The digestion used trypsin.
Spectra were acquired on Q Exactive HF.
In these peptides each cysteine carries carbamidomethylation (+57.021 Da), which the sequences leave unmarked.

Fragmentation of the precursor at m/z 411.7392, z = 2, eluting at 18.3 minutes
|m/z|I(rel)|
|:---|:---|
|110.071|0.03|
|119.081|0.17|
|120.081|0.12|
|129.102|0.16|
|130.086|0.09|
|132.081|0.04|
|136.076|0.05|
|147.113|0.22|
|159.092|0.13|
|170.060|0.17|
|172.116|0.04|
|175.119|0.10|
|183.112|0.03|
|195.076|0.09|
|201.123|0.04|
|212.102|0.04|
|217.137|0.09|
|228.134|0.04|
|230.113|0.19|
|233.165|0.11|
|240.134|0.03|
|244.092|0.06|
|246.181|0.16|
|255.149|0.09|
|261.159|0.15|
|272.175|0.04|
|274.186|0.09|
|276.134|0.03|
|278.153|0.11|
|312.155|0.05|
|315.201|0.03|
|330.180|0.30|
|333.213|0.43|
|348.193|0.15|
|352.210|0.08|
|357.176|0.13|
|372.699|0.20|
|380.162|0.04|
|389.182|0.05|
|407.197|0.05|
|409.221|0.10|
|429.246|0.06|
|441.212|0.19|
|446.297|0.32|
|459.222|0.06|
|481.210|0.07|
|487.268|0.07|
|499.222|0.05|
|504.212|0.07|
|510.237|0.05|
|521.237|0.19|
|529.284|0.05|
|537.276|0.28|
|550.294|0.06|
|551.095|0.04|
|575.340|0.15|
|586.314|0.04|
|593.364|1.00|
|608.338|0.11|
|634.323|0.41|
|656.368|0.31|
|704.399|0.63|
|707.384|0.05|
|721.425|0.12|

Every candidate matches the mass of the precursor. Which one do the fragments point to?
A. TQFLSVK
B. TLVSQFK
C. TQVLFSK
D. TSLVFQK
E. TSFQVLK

Choice A (TQFLSVK). Ion matches (b and y): 7 for A, 3 for B, 4 for C, 3 for D and 2 for E.

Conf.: confident, 99%
Explained peaks: [(593.364, "y5"), (704.399, "y6-NH3"), (333.213, "y3"), (446.297, "y4"), (330.180, "int(FLS-H2O)"), (147.113, "y1"), (230.113, "b2"), (129.102, "y1-H2O"), (246.181, "y2"), (348.193, "int(FLS)"), (120.081, "Imm-F"), (721.425, "y6"), (130.086, "y1-NH3"), (352.210, "y6-H2O++"), (212.102, "b2-H2O"), (315.201, "y3-H2O")]